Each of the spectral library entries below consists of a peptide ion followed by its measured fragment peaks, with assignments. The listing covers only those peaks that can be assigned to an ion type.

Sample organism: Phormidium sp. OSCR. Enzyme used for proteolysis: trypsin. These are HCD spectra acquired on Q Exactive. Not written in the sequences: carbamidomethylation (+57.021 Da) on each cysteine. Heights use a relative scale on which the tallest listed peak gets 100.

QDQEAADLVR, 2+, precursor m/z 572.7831
84.04   44 imm. E-H2O
86.10   23 imm. L/I
101.07   52 a(1)
158.09   5 y(1)-NH3
175.12   45 y(1)
226.08   42 b(2)-H2O
227.07   31 b(2)-NH3
244.09   47 b(2)
258.11   8 QE internal
274.19   10 y(2)
354.14   10 b(3)-H2O
355.12   42 b(3)-NH3
387.27   72 y(3)
484.17   21 b(4)-NH3
502.30   52 y(4)
563.78   50 precursor-H2O(2+)
644.37   100 y(6)
740.29   8 b(7)-H2O
773.42   48 y(7)
884.44   6 y(8)-NH3
901.47   25 y(8)
1016.50   5 y(9)
Certainty: 99%

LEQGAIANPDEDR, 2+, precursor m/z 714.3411
101.07   19 imm. Q
158.09   5 y(1)-NH3
175.12   46 y(1)
215.14   35 a(2)
242.15   6 GAI internal
243.13   36 b(2)
257.12   27 QGA internal
290.15   36 y(2)
353.18   22 b(3)-H2O
371.19   16 b(3)
401.18   5 y(3)-H2O
419.19   26 y(3)
499.25   8 b(5)
584.27   21 y(11)-H2O(2+)
631.27   63 y(5)
745.31   40 y(6)
816.35   100 y(7)
929.43   68 y(8)
1000.45   15 y(9)
1057.49   59 y(10)
1168.51   6 y(11)-NH3
1185.54   17 y(11)
Certainty: 99%

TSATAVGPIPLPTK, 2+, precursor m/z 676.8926
129.10   16 y(1)-H2O
130.09   7 y(1)-NH3
145.10   6 AT-CO internal
147.11   9 y(1)
155.08   6 GP internal
161.09   12 a(2)
171.08   30 b(2)-H2O
173.09   14 AT internal
183.15   9 PI-CO internal
189.09   15 b(2)
199.11   6 PT internal
211.14   6 PI internal
228.13   6 AVG internal
242.11   40 b(3)-H2O
260.13   10 b(3)
327.20   9 y(3)-H2O
343.16   16 b(4)-H2O
345.21   89 y(3)
361.17   13 b(4)
414.20   28 b(5)-H2O
432.21   13 b(5)
513.27   14 b(6)-H2O
531.28   9 b(6)
555.35   95 y(5)
765.49   38 y(7)
822.51   100 y(8)
921.58   50 y(9)
992.61   26 y(10)
1093.66   14 y(11)
1164.69   7 y(12)
Certainty: 99%